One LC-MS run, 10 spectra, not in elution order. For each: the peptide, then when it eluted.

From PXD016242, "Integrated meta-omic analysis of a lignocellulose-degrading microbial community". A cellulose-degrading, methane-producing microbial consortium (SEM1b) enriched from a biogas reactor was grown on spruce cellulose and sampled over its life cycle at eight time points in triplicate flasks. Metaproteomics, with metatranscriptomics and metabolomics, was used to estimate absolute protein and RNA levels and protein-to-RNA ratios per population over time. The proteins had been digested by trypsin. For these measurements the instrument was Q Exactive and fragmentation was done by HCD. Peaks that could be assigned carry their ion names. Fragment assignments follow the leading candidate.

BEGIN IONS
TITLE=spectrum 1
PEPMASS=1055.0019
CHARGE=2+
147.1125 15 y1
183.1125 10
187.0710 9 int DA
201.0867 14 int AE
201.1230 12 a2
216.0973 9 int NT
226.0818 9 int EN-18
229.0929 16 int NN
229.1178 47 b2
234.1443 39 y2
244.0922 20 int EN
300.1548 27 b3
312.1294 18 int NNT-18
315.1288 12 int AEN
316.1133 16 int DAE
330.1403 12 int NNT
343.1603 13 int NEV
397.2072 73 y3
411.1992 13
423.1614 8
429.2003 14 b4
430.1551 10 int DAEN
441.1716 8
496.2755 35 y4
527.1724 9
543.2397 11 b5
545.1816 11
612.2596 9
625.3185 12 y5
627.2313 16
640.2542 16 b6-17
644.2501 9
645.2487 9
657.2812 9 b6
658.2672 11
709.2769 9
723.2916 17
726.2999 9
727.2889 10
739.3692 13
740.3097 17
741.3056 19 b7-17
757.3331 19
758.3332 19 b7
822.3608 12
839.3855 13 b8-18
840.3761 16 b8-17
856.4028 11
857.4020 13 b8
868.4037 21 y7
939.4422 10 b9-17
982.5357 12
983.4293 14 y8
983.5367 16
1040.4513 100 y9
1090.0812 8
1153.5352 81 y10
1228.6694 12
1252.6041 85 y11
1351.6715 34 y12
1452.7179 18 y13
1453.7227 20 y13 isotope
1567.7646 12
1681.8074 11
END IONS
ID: IDAENNTVVLGDENEVYSK - 0.99
Retention time: 20.1 min

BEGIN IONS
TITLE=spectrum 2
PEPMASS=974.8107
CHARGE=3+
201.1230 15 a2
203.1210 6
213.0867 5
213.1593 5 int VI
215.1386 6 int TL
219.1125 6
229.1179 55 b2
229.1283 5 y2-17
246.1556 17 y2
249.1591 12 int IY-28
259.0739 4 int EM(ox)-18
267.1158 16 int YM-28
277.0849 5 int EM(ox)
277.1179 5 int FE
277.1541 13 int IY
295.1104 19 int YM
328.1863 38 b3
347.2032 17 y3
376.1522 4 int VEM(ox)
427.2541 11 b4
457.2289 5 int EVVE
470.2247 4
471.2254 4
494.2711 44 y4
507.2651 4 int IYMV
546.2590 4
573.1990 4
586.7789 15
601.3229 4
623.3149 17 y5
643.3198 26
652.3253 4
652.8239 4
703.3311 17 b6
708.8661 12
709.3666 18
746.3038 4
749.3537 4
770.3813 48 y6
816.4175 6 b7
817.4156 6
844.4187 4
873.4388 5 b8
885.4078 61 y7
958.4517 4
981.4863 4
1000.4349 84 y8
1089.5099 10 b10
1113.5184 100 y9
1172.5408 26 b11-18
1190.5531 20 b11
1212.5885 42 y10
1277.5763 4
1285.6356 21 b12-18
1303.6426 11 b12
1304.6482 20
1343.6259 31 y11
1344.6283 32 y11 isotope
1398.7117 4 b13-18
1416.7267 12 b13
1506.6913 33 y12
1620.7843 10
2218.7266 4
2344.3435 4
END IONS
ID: VEVVEM(ox)LGSETLIYMVIDDFEFTAR - 0.99
Retention time: 76.8 min

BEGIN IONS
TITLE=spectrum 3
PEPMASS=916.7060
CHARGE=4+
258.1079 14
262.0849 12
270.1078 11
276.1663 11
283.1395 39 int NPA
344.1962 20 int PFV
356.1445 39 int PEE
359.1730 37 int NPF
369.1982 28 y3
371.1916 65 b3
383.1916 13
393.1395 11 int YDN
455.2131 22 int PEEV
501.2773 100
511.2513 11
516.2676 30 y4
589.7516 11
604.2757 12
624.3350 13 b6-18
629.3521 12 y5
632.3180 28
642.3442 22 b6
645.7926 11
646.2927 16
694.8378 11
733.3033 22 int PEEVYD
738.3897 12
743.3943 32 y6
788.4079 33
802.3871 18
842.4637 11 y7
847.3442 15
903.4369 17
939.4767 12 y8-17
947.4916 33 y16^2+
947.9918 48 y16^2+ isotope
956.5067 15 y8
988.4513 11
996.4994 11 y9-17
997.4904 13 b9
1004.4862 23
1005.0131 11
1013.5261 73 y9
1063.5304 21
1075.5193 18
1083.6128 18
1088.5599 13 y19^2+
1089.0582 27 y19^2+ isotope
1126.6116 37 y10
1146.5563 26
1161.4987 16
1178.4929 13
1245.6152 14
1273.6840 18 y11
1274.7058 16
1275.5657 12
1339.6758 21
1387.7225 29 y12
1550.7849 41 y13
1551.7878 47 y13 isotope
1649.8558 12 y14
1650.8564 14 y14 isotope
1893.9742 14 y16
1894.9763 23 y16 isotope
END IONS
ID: IEQIGTPEEVYDNPANPFVYNFLGNVNLFHGR - 0.99
Retention time: 55.5 min

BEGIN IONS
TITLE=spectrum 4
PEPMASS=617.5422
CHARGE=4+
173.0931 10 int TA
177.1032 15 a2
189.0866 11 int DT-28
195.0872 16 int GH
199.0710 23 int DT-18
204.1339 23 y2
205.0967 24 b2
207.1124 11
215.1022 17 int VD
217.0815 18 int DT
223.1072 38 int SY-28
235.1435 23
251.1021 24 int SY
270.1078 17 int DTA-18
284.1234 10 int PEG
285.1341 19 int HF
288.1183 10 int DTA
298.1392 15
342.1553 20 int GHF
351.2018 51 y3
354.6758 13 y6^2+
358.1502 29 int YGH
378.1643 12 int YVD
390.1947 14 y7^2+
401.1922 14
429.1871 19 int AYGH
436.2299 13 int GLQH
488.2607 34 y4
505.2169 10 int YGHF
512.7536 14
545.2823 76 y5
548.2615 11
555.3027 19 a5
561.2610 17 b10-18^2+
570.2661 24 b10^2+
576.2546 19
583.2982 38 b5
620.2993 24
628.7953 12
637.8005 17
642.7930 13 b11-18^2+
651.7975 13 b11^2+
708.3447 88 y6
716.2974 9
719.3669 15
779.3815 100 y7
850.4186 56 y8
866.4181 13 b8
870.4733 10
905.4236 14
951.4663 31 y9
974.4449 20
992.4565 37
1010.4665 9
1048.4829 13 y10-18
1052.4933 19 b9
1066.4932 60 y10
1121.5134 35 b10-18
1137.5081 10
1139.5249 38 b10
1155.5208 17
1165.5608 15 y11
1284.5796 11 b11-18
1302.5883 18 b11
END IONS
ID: FGLQHPEGWSYVDTAAYGHFGK - 0.99
Retention time: 25.4 min

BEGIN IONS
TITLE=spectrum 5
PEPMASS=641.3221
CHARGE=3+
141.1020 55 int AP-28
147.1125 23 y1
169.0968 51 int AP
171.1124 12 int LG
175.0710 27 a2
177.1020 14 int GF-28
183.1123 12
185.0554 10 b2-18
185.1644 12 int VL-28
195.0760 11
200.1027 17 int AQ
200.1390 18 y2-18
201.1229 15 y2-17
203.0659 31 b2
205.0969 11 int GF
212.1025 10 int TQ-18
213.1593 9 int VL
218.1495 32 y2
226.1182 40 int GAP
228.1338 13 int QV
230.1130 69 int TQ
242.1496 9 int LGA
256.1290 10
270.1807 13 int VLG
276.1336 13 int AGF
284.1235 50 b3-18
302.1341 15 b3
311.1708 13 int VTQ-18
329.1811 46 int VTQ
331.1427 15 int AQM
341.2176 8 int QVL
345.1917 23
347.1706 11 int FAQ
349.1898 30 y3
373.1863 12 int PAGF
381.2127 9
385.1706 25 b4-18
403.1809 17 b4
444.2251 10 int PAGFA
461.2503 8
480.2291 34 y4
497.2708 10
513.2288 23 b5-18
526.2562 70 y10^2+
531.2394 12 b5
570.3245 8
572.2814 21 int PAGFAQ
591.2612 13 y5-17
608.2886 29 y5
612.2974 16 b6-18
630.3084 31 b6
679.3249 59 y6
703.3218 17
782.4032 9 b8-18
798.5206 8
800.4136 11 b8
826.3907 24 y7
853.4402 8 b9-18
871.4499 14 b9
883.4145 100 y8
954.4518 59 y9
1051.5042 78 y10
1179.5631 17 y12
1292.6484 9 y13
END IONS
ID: DSVTQVLGAPAGFAQMMAK - 0.99
Retention time: 46.2 min

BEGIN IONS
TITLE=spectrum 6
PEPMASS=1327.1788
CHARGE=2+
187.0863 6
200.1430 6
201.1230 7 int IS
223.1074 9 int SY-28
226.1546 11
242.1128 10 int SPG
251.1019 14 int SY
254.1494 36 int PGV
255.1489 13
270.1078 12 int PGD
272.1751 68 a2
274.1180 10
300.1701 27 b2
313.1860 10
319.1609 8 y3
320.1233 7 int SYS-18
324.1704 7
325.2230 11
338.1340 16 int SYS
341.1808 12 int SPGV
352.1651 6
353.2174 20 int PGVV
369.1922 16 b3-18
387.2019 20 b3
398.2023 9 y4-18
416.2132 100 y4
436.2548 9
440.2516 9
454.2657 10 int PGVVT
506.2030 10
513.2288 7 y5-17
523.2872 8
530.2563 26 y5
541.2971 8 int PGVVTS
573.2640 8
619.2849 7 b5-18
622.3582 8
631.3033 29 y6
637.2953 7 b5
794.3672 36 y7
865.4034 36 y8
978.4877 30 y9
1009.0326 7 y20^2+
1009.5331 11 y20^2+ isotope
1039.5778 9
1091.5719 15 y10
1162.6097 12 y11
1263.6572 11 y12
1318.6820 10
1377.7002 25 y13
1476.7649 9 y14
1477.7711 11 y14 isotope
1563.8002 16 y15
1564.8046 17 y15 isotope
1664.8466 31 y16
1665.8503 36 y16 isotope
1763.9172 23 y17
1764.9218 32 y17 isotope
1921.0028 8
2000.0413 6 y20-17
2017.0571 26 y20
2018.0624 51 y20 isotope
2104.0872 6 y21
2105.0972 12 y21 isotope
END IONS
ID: WISYSPGVVTSVNTAILAYTNPGDK - 0.99
Retention time: 48.9 min

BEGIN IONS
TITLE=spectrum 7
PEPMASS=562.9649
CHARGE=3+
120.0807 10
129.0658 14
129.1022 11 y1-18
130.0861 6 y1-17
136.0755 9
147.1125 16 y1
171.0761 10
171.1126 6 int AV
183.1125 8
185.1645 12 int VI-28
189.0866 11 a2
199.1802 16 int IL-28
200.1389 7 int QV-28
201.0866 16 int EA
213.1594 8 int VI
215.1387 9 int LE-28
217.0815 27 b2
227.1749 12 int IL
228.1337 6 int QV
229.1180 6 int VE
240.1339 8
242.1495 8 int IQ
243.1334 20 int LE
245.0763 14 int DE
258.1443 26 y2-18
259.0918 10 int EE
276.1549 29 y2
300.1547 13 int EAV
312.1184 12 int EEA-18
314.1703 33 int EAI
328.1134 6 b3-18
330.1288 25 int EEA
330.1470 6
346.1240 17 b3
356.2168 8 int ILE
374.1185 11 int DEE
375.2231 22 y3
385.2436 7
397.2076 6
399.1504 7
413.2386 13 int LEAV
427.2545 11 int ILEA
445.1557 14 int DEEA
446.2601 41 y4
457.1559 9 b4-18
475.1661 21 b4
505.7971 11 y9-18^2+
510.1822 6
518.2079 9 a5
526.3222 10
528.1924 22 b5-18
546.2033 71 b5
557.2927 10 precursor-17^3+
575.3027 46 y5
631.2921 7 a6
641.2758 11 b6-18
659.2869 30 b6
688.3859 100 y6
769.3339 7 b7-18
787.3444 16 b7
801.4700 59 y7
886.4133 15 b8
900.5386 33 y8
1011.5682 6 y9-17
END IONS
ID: TDEEAIQVILEAVEK - 0.99
Retention time: 53.4 min

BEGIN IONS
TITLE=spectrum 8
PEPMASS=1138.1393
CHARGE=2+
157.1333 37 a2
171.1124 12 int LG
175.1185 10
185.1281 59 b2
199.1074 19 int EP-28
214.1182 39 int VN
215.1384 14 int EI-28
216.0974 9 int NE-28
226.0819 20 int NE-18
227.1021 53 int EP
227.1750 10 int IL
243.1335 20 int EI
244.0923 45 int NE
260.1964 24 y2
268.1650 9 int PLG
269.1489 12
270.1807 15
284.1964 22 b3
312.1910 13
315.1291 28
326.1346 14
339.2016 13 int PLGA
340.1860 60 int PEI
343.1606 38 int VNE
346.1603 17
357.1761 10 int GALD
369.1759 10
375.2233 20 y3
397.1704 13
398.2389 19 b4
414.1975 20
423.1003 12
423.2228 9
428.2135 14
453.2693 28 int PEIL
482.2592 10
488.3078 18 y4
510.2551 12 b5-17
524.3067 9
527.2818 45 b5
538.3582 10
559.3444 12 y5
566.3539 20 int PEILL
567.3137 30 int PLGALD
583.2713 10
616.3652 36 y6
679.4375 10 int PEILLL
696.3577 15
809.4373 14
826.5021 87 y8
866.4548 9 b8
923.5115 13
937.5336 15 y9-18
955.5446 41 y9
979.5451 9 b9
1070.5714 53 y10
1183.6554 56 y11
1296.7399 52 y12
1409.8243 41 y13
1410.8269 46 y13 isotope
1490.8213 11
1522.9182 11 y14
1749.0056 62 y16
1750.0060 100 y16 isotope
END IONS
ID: AIVNEPEILLLDEPLGALDLK - 0.99
Retention time: 59.7 min

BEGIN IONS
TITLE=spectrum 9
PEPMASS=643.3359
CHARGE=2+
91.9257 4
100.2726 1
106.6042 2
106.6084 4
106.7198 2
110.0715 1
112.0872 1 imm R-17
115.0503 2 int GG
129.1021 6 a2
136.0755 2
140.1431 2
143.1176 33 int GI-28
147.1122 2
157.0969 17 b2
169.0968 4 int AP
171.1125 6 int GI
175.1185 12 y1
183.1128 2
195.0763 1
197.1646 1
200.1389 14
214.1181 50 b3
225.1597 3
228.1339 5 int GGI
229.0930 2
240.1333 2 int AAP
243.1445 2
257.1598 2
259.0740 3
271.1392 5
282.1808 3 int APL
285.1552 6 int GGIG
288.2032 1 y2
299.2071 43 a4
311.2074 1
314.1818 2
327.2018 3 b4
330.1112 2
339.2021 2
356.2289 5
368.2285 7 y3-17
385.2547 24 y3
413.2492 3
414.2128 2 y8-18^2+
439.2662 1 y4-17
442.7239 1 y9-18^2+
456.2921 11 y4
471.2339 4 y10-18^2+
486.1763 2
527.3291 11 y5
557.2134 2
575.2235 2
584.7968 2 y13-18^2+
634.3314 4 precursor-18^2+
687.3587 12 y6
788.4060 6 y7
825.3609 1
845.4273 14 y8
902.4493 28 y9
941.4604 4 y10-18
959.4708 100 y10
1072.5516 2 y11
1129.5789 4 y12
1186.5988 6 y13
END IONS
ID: VGGIGGGTC(cam)AAPLR - 0.99
Retention time: 14.5 min

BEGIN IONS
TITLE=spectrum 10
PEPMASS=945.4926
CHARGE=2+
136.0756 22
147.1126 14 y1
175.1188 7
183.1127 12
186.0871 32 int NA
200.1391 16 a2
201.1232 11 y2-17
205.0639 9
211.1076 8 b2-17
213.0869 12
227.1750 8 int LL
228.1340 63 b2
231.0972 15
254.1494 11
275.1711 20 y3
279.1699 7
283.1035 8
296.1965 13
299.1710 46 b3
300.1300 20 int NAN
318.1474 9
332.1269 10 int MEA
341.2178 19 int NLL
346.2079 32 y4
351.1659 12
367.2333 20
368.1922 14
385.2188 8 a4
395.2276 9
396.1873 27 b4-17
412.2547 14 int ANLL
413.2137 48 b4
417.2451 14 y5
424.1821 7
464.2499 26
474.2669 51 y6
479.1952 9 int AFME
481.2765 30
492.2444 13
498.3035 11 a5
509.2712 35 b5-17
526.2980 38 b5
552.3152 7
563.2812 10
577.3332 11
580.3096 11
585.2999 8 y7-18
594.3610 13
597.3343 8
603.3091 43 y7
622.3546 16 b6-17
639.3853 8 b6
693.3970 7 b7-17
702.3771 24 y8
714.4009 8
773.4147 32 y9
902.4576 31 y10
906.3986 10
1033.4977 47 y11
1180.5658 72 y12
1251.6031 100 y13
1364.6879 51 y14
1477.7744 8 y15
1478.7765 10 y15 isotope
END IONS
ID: LNANLLAFMEAVEGAAGAK - 0.99
Retention time: 57.2 min